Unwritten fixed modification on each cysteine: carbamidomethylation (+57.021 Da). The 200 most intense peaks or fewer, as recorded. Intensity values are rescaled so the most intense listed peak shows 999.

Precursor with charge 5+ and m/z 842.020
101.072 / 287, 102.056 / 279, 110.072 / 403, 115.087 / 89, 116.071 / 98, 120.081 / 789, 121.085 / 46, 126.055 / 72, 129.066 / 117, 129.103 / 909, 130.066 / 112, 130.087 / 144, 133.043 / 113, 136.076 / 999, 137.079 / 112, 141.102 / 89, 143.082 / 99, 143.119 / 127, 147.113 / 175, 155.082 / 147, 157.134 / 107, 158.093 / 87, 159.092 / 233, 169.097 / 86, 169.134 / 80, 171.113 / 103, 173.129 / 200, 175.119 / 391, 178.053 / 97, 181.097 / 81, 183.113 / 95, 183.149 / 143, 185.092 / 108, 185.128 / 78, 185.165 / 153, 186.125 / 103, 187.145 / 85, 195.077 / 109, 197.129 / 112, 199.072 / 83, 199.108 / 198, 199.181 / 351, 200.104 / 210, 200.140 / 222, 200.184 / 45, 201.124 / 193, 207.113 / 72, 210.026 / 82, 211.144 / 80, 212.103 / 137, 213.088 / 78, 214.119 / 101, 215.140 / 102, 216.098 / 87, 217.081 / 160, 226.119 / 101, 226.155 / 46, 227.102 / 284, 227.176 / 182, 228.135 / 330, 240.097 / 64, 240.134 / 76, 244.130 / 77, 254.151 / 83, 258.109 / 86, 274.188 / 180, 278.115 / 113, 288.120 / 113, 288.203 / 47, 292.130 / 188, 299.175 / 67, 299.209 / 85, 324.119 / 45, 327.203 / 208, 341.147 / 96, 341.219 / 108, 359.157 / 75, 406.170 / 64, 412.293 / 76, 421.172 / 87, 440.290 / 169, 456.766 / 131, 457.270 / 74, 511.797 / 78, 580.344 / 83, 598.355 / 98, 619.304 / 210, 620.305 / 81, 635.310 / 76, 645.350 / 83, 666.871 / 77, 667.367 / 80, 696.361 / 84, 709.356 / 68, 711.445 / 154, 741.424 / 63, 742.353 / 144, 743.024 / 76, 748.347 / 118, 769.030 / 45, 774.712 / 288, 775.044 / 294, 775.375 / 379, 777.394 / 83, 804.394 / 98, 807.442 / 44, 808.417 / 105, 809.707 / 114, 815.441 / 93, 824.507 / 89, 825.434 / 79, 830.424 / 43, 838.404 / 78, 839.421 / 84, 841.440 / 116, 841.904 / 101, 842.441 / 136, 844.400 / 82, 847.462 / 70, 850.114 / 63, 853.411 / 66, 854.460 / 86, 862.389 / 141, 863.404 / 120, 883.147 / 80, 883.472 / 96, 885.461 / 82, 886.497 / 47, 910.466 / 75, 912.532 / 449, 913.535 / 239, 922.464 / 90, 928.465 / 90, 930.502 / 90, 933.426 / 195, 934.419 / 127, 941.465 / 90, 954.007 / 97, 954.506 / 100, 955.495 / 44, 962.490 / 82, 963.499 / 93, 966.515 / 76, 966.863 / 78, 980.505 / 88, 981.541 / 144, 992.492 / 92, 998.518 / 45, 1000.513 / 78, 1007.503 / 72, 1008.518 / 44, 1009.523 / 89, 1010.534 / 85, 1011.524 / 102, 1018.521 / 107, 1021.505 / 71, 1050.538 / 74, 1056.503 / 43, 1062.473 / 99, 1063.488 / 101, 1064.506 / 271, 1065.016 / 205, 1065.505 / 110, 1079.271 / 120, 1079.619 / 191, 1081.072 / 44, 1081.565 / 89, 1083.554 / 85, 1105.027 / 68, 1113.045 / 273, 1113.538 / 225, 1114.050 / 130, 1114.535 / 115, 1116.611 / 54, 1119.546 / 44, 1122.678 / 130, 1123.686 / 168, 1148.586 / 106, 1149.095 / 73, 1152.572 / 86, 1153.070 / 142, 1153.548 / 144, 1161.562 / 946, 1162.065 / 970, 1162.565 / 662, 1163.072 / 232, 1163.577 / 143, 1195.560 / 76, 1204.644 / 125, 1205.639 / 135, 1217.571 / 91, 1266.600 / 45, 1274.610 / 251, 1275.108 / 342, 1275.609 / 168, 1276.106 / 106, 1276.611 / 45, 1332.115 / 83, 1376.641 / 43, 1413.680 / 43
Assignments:
imm. Q: 101.072
imm. E: 102.056
imm. H: 110.072
imm. Y: 136.076
imm. Y isotope: 137.079
y1-NH3: 158.093
y1: 175.119
a2: 199.181
a2 isotope: 200.184
int(GGV): 214.119
b2: 227.176
int(LGG): 228.135
y2: 274.188
int(SEA): 288.120
int(LGGV): 327.203
int(NPE): 341.147
b4: 341.219
int(SEAA): 359.157
int(QYN): 406.170
a5: 412.293
b5: 440.290
y5: 619.304
y5 isotope: 620.305
b8: 711.445
y19+++: 742.353
y6: 748.347
y20+++: 774.712
y20+++ isotope: 775.044
y20+++ 2nd isotope: 775.375
y7: 862.389
y8: 933.426
y9: 1062.473
y18++: 1064.506
y18++ isotope: 1065.016
y19++: 1113.045
y19++ isotope: 1113.538
y20-H2O++: 1152.572
y20-H2O++ isotope: 1153.070
y20++: 1161.562
y20++ isotope: 1162.065
y20++ 2nd isotope: 1162.565
y20++ 3rd isotope: 1163.072
y21-NH3++: 1217.571
y22++: 1274.610
y22++ isotope: 1275.108
y22++ 2nd isotope: 1275.609
y22++ 3rd isotope: 1276.106
y12: 1376.641
Sequence: ILGGVISAISEAAAQYNPEPPPPRTHYSNIEANESEEVR 90%
Modifications: none
Elemental formula: C183H285N51O63
Calculated mass: 4205.0665 Da
Protein: Calpain small subunit 1 (CAPNS1, P04632)
Measured neutral mass: 4205.064 Da

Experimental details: Sample from Homo sapiens. Conditions of this sample: material: peripheral blood mononuclear cells; treatment: inflammatory stimulation; extract: cytoplasmic protein fraction; method: Q Exactive, shotgun LC-MS/MS. Enzyme used for proteolysis: trypsin. MS/MS fragmentation: HCD.